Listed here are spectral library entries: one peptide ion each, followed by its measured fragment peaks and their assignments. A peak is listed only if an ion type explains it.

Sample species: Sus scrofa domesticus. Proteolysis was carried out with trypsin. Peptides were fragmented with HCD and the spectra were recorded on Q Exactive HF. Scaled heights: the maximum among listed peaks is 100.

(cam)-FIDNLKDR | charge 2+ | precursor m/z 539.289
    84.0814(7) immonium K-17
    86.0970(19) immonium L/I
    120.0812(8) immonium F
    175.1192(21) y1
    177.1024(100) a1
    230.0777(2) DN internal
    290.1490(3) y2
    290.1866(55) a2
    318.1812(3) b2
    323.1860(2) y5^2+
    343.1612(2) IDN internal
    380.7008(1) y6^2+
    418.2403(5) y3
    433.2079(2) b3
    437.2416(3) y7^2+
    530.7779(1) parent-17^2+
    628.3362(3) y5-17
    645.3680(16) y5
    743.3687(8) y6-17
    760.3948(47) y6
    873.4790(13) y7
Est. probability: 85%

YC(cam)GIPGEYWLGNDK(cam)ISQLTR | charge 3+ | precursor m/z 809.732
    218.0601(11) C(cam)G internal
    284.1243(39) PGE internal
    324.1014(55) b2
    331.1432(11) C(cam)GI internal
    350.1481(11) YW internal
    381.1229(100) b3
    447.1879(31) PGEY internal
    604.3430(35) y5
    633.2665(16) PGEYW internal
    717.4257(16) y6
    746.3525(17) PGEYWL internal
    902.5443(24) y7
    958.9809(14) y16-17^2+
    967.4928(74) y16^2+
    1017.5699(11) y8
    1131.6135(19) y9
    1188.6346(89) y10
    1301.7195(49) y11
    1487.7937(21) y12
Est. probability: 90%